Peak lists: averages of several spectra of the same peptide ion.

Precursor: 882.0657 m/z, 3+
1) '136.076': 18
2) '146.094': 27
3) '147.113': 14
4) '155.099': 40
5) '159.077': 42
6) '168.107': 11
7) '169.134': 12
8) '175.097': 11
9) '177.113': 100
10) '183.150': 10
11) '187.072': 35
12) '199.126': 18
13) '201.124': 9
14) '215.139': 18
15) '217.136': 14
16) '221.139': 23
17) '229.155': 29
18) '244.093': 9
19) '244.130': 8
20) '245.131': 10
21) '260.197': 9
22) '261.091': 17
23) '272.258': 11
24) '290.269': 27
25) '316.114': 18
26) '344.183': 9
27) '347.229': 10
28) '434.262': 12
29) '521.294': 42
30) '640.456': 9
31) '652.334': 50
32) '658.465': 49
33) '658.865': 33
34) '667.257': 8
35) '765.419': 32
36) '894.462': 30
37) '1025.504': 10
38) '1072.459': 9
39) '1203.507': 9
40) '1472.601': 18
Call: DAEYDLVHEMEASLM(+15.99)ELMSSSLK
Match confidence: 75%
Lower-ranked matches: DAEYDLVHEM(+15.99)EASLMELMSSSLK (25%)
Same sequence; the site is what is uncertain.
From protein: Polyphosphate kinase (ppk, P0A7B1); Protein positions: 230-252; Organism: Escherichia coli
Fragment assignments, taking the likeliest candidate:
1) '136.076': 18 = Y immonium
2) '146.094': 27 = unknown
3) '147.113': 14 = y(1)
4) '155.099': 40 = unknown
5) '159.077': 42 = a(2)
6) '168.107': 11 = unknown
7) '169.134': 12 = unknown
8) '175.097': 11 = unknown
9) '177.113': 100 = unknown
10) '183.150': 10 = unknown
11) '187.072': 35 = b(2)
12) '199.126': 18 = unknown
13) '201.124': 9 = unknown
14) '215.139': 18 = unknown
15) '217.136': 14 = unknown
16) '221.139': 23 = unknown
17) '229.155': 29 = unknown
18) '244.093': 9 = unknown
19) '244.130': 8 = unknown
20) '245.131': 10 = unknown
21) '260.197': 9 = y(2)
22) '261.091': 17 = unknown
23) '272.258': 11 = unknown
24) '290.269': 27 = unknown
25) '316.114': 18 = b(3)
26) '344.183': 9 = unknown
27) '347.229': 10 = y(3)
28) '434.262': 12 = y(4)
29) '521.294': 42 = y(5)
30) '640.456': 9 = unknown
31) '652.334': 50 = y(6)
32) '658.465': 49 = unknown
33) '658.865': 33 = unknown
34) '667.257': 8 = unknown
35) '765.419': 32 = y(7)
36) '894.462': 30 = y(8)
37) '1025.504': 10 = unknown
38) '1072.459': 9 = b(9)
39) '1203.507': 9 = b(10)
40) '1472.601': 18 = b(13)-18

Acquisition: The sample derives from Escherichia coli. Peptides were fragmented with HCD.